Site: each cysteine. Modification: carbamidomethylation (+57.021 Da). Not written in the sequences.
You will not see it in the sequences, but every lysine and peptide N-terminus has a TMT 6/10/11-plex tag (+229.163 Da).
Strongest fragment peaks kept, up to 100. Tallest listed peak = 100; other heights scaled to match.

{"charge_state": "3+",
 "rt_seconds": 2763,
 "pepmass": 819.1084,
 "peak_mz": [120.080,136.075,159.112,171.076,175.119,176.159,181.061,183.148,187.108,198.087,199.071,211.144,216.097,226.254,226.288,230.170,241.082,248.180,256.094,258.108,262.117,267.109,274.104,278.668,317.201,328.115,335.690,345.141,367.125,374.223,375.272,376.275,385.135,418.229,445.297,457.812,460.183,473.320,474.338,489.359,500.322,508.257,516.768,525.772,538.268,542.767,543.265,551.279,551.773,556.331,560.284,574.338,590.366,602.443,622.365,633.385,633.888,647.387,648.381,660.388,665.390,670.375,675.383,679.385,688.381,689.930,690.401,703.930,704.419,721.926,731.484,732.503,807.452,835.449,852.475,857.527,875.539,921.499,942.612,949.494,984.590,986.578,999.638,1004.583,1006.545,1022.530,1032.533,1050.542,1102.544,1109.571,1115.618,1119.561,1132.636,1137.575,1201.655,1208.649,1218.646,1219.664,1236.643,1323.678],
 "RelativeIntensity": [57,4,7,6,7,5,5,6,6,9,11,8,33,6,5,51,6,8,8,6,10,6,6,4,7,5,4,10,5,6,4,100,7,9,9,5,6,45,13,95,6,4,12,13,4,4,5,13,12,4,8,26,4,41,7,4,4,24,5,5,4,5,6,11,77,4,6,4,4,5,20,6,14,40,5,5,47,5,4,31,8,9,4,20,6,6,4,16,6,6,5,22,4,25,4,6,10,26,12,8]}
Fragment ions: y1 +K at 376.275, y2 +I at 489.359, y3 +I at 602.443, y4 +E at 731.484, y6 +GS at 875.539, y7 +E at 1004.583, y8 +Q at 1132.636, y9 +S at 1219.664, b1 +S at 317.201, b2 +G at 374.223, b4 +VT at 574.338, b5 +N at 688.381, b6 +F at 835.449, b7 +N at 949.494, b8 +T at 1050.542, b9 +S at 1137.575, b10 +V at 1236.643, b11 +S at 1323.678, y6-H2O at 857.527, y7-H2O at 986.578, y8-NH3 at 1115.618, y9-H2O at 1201.655, b4-H2O at 556.331, b5-H2O at 670.375, b8-H2O at 1032.533, b9-H2O at 1119.561, a3 at 445.297, a5 at 660.388, a6 at 807.452, a7 at 921.499, a9 at 1109.571, a10 at 1208.649, internal-SV-CO at 159.112, internal-SV at 187.108, internal-TN-H2O at 198.087, internal-TN at 216.097, internal-EGS-H2O at 256.094, internal-QE at 258.108, internal-NF at 262.117, internal-EGS at 274.104, internal-SQE at 345.141, imm F at 120.080, intact tag at 230.170
Candidate: SGVTNFNTSVSQEGSEIIK
Estimated probability: 0.99
Next best: none in contention
Molecular formula: C100[13C]8H177N25[15N]2O37; Intensity explained: 69%; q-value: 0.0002; Measured neutral mass: 2454.303 Da

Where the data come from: This one is from Homo sapiens. The study examines how the kinase MST4 drives osteosarcoma cell proliferation. SaOS-2 osteosarcoma cells overexpressing MST4 were compared with empty-vector control cells (three dish replicates each) by TMT-labelled quantitative proteomics, with follow-up PRM validation and siRNA knockdown of candidate proteins. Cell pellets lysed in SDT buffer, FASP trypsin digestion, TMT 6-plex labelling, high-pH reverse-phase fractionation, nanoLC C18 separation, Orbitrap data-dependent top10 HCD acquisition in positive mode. Recorded for this sample: strain: SaOS-2; material: osteosarcoma cells; tmt mix: MST4 overexpression and empty vector control, three replicates each. Proteins were cut into peptides with trypsin. Mass spectrometer Orbitrap Fusion, fragmentation HCD.